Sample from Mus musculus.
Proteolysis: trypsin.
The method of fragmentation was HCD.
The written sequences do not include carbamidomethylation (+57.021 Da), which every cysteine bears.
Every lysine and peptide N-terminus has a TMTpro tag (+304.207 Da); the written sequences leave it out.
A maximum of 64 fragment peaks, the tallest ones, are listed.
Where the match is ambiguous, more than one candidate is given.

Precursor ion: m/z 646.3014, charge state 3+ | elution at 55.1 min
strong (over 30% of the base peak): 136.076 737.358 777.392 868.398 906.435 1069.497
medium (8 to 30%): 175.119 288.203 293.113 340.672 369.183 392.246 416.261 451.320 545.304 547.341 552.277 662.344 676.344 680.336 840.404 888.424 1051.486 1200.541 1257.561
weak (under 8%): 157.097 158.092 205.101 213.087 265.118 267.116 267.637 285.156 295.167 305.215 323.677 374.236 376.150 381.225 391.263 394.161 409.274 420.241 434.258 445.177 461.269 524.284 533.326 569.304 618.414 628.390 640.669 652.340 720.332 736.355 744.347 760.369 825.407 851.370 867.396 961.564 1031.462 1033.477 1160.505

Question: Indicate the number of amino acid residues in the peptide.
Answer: 13 residues.

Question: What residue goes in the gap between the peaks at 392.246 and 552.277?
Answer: The match is cysteine (C) with carbamidomethylation: gap 160.031, residue mass 160.031.

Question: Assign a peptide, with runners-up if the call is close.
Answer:
1) SCQGMYETMEQLR, 99%

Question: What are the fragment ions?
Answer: 136.076 (immonium Y), 158.092 (y1-NH3), 175.119 (y1), 265.118 (internal-YE-CO), 288.203 (y2), 293.113 (internal-YE), 305.215 (whole tag), 376.150 (internal-YET-H2O), 392.246 (b1), 394.161 (internal-YET), 416.261 (y3), 524.284 (a2), 545.304 (y4), 552.277 (b2), 652.340 (a3), 676.344 (y5), 680.336 (b3), 720.332 (b4-NH3), 737.358 (b4), 760.369 (y6-NH3), 777.392 (y6), 840.404 (a5), 851.370 (b5-NH3), 868.398 (b5), 888.424 (y7-H2O), 906.435 (y7), 1031.462 (b6), 1051.486 (y8-H2O), 1069.497 (y8), 1160.505 (b7), 1200.541 (y9), 1257.561 (y10)

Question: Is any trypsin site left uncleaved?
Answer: Missed sites: 0.